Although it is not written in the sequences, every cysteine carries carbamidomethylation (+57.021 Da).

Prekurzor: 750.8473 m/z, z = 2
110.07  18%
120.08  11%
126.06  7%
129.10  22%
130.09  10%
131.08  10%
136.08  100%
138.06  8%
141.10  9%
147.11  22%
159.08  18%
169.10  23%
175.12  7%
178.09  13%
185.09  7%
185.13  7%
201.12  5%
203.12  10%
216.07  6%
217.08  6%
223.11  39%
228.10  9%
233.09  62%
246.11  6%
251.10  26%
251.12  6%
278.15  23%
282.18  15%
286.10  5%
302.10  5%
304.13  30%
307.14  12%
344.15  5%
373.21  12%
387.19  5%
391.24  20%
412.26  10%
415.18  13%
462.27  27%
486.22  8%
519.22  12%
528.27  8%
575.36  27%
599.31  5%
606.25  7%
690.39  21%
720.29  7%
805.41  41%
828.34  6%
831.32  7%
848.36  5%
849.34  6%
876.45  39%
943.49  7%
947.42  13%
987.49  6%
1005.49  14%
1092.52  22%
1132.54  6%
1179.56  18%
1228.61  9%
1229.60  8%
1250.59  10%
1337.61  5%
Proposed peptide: YSASSEAN(deam)DIALMK [near certain]
Mass error: -0.9 ppm
Measured neutral mass: 1499.680 Da
Stretches of unproven order: none
What each peak is:
  136.08 imm Y
  233.09 b2-H2O
  805.41 y7
  876.45 y8
  223.11 a2
  304.13 b3-H2O
  575.36 y5
  462.27 y4
  251.10 b2
  278.15 y2
  1092.52 y10
  129.10 y1-H2O
  147.11 y1
  690.39 y6
  391.24 y3
  1179.56 y11
  159.08 int. SA
  1005.49 y9
  415.18 int. AN(deam)DI
  130.09 y1-NH3
  131.08 int. SA-CO
  1250.59 y12
  228.10 int. SAS-H2O
  185.13 int. IA
  246.11 int. SAS
  217.08 int. SE
  987.49 y9-H2O
  344.15 int. N(deam)DI
  1337.61 y13
  302.10 int. AN(deam)D

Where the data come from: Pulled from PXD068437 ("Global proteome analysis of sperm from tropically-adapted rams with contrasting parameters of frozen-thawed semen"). Origin (species): Ovis aries. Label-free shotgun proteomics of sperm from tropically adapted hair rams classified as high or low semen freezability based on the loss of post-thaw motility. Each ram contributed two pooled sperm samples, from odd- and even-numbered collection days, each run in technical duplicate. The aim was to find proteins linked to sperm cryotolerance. Conditions of this sample: strain: hair sheep. Proteolytic enzyme: trypsin. Spectra were acquired on Q Exactive Plus.